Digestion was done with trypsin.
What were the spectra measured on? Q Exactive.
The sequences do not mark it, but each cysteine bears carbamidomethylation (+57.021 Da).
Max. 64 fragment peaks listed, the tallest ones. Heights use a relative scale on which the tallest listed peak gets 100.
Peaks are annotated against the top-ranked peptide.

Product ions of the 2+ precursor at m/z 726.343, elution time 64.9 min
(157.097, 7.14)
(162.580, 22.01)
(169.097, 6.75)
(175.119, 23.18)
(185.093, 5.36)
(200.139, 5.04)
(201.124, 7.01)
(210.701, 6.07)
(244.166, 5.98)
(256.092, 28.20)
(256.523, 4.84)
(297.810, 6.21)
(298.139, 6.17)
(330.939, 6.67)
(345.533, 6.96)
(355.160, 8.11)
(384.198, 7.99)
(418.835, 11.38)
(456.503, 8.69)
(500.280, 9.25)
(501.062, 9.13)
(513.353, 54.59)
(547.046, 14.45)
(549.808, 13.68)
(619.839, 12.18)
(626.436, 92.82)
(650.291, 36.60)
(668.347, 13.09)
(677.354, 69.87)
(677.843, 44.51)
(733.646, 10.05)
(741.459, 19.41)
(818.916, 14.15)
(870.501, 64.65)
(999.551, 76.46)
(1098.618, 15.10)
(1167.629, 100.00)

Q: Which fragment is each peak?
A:
| m/z | ion |
|---|---|
| 175.119 | y1+ |
| 256.092 | b3-H3PO4+ |
| 355.160 | b4-H3PO4+ |
| 500.280 | y8++ |
| 513.353 | y4+ |
| 549.808 | y9++ |
| 619.839 | y11-H3PO4++ |
| 626.436 | y5+ |
| 677.354 | prec-H3PO4++ |
| 741.459 | y6+ |
| 870.501 | y7+ |
| 999.551 | y8+ |
| 1098.618 | y9+ |
| 1167.629 | y10-H3PO4+ |

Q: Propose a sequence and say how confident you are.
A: DAS(ph)VEEDLPLKR
Estimated probability: 99%